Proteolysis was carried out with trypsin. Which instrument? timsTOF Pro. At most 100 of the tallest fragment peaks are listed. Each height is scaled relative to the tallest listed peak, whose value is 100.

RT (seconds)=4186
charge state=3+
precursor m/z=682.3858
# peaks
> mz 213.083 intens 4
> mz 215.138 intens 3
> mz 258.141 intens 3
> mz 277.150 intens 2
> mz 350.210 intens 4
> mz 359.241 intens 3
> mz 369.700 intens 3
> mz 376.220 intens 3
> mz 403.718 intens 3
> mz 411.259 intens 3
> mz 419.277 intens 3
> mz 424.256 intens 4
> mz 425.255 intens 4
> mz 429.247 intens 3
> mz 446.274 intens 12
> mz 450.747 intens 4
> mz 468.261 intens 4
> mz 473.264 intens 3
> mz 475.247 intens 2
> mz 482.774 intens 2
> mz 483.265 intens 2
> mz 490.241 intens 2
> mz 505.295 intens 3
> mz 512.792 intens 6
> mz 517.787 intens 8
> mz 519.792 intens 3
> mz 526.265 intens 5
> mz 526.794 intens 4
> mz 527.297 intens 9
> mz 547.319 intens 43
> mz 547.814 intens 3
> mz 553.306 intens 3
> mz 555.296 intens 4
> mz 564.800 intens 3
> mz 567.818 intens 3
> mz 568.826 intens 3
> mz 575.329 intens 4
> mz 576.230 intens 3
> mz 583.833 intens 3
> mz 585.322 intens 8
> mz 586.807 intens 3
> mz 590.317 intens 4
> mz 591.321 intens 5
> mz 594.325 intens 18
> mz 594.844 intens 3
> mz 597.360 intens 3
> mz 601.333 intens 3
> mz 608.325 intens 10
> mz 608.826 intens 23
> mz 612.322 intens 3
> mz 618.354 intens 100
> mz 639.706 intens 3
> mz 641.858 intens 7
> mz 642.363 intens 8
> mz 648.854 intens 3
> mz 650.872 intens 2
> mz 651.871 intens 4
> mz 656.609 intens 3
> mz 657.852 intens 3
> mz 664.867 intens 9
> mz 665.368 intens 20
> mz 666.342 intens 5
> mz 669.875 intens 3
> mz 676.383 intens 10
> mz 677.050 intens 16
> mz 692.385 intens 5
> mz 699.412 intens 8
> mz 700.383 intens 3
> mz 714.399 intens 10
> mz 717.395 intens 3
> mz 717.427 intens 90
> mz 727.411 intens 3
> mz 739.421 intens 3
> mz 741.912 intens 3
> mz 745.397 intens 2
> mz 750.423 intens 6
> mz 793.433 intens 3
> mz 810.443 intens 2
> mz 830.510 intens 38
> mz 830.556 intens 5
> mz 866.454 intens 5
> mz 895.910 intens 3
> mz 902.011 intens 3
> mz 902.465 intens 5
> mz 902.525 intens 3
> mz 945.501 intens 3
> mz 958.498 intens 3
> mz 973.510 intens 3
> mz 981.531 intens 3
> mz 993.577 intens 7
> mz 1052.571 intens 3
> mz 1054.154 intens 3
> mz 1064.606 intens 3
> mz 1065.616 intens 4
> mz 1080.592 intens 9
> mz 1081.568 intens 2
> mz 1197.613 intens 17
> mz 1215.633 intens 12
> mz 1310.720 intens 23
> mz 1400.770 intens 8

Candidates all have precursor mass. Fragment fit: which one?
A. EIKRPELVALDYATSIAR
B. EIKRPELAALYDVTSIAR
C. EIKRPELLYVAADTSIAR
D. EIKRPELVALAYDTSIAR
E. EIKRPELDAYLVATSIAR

Option E, EIKRPELDAYLVATSIAR.

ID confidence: almost certain, 99%
Matched peaks: 618.354 -> y6; 717.427 -> y7; 547.319 -> y5; 830.510 -> y8; 1310.720 -> b11-H2O; 1197.613 -> b10-H2O; 1215.633 -> b10; 446.274 -> y4; 714.399 -> b12 2+; 608.325 -> b10 2+; 676.383 -> precursor-H2O 3+; 664.867 -> b11 2+; 517.787 -> b9-H2O 2+; 699.412 -> y7-H2O; 993.577 -> y9; 350.210 -> y7-H2O 2+; 590.317 -> y11 2+; 526.794 -> b9 2+; 981.531 -> b8; 601.333 -> y6-NH3; 1052.571 -> b9; 902.011 -> y16 2+; 359.241 -> y3; 1064.606 -> y10; 429.247 -> y4-NH3; 215.138 -> a2